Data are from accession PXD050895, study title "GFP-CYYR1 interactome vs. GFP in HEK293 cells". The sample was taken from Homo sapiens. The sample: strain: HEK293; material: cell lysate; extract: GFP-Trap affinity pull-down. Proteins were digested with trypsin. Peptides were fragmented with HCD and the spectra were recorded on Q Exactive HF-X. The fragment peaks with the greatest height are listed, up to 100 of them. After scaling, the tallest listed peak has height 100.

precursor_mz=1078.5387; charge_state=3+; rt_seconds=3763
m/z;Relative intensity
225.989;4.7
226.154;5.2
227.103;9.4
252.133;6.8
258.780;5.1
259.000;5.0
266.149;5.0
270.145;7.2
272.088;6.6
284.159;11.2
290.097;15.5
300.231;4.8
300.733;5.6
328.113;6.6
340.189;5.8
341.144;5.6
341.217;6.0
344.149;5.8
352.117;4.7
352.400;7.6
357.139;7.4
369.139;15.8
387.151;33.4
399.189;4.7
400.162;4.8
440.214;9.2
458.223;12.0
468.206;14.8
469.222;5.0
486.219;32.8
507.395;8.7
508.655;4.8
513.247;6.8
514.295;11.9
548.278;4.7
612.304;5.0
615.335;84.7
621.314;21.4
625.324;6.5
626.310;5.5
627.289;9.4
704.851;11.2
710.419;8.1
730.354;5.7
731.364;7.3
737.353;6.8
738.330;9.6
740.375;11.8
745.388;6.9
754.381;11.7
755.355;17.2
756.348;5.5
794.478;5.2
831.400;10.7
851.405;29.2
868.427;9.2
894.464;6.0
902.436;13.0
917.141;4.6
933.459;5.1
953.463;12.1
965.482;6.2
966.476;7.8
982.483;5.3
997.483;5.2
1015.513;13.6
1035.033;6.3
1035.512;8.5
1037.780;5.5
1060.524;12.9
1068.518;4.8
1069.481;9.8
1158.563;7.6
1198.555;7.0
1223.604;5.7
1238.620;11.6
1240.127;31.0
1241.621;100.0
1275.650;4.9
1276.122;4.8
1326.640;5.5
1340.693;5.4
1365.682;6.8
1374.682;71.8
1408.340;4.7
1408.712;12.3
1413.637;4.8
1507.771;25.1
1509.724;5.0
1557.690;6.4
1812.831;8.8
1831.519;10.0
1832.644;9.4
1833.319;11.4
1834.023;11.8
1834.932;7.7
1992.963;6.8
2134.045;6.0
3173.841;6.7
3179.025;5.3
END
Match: SDSPVPTAPTSGGPKPSTASAVPELATDPELEK
ID confidence: 90%
Alternative assignments: n/a
Modified residues: none
Formula: C139H225N35O53
Precursor mass error: -1.4 ppm
From protein: N(6)-adenosine-methyltransferase catalytic subunit METTL3 (METTL3, Q86U44)
Residues: 48-80
Organism: Homo sapiens
Precursor neutral mass: 3232.594 Da
Order taken from the database: S1-S3, P6-T7, P9-T10, S11-A19, S20-A21, P23-E24, P29-K33
Assignments: 1241.621: y(11); 615.335: y(5); 1374.682: y(28)++; 387.151: b(4); 486.219: b(5); 1240.127: y(25)++; 1507.771: y(31)-NH3++; 621.314: y(11)++; 755.355: b(8); 369.139: b(4)-H2O; 290.097: b(3); 468.206: b(5)-H2O; 1015.513: y(9); 902.436: y(8); 1060.524: y(21)-NH3++; 953.463: b(10); 458.223: a(5); 284.159: int SPV; 831.400: y(7); 227.103: int PE; 868.427: b(19)++; 270.145: int PTA; 1365.682: y(28)-H2O++; 1992.963: b(22); 252.133: int PTA-H2O; 737.353: b(8)-H2O; 272.088: b(3)-H2O; 1223.604: y(11)-H2O; 730.354: y(6); 1340.693: y(12); 226.154: int PK; 266.149: int SPV-H2O; 612.304: y(11)-H2O++; 1275.650: y(26)++; 399.189: int DSPV